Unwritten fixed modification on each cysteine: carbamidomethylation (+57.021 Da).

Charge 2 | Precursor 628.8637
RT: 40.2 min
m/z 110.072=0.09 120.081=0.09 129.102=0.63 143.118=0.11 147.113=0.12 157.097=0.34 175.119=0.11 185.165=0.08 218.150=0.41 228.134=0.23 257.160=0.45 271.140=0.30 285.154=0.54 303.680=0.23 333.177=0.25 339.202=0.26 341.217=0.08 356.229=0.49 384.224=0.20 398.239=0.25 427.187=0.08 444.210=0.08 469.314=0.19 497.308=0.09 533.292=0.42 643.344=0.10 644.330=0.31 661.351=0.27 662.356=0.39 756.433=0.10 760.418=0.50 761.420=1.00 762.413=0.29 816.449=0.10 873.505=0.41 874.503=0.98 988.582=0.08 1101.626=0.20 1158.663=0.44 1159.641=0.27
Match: VGGGLLVQSLDAK, secure, 99%
Modified residues: none
Elemental formula: C55H97N15O18
Bonds covered: 9 of 12
What each peak is: 129.102 -> a2+, 147.113 -> y1+, 157.097 -> b2+, 218.150 -> y2+, 228.134 -> int(GGL), 271.140 -> b4+, 285.154 -> int(GGGL), 333.177 -> y3+, 341.217 -> int(LVQ), 356.229 -> a5+, 384.224 -> b5+, 444.210 -> int(QSLD), 469.314 -> a6+, 497.308 -> b6+, 533.292 -> y5+, 643.344 -> y6-H2O+, 644.330 -> y6-NH3+, 661.351 -> y6+, 760.418 -> y7+, 873.505 -> y8+

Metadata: The sample material stems from Burkholderia sp. H5.7(2011). Conditions of this sample: strain: SRS-46; genome: SAMN08567954; material: cells; treatment: untreated (no uranium); dose: 0 µM uranium; time: 1 day; medium: 4 M medium with 0.04% yeast extract. Peptides were generated by digestion with trypsin. Acquired on Q Exactive.